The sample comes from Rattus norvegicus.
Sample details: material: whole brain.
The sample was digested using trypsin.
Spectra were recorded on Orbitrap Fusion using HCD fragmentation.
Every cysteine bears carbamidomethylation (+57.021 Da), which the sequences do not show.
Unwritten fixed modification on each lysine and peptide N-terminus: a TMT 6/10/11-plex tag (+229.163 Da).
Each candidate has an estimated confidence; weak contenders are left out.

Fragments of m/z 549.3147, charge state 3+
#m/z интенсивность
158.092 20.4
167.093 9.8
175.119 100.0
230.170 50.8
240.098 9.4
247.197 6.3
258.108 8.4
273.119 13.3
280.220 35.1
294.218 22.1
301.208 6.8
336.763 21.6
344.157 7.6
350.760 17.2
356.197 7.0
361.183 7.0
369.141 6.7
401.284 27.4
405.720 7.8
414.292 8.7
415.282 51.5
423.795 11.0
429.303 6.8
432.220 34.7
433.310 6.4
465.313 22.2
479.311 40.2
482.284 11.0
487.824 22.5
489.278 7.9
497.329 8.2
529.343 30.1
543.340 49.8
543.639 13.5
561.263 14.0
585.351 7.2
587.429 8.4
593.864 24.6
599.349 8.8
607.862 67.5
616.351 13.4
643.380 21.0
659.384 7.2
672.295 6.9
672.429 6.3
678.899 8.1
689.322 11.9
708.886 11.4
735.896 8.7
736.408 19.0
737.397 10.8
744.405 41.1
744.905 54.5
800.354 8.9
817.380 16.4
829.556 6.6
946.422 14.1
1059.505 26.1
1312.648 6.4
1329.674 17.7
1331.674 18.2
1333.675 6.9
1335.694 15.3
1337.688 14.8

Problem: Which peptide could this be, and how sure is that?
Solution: KLEQQEAADR, 99%

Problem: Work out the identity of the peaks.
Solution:
158.092 y1-NH3
175.119 y1
230.170 tag ion
240.098 int(EQ-H2O)
258.108 int(EQ)
273.119 y2-NH3
294.218 b1²⁺
344.157 y3-NH3
350.760 b2²⁺
361.183 y3
415.282 b3²⁺
432.220 y4
479.311 b4²⁺
543.340 b5²⁺
543.639 precursor-NH3³⁺
561.263 y5
587.429 b1
599.349 b6-NH3²⁺
607.862 b6²⁺
643.380 b7²⁺
672.295 y6-NH3
678.899 b8²⁺
689.322 y6
736.408 b9²⁺
800.354 y7-NH3
817.380 y7
829.556 b3
946.422 y8
1059.505 y9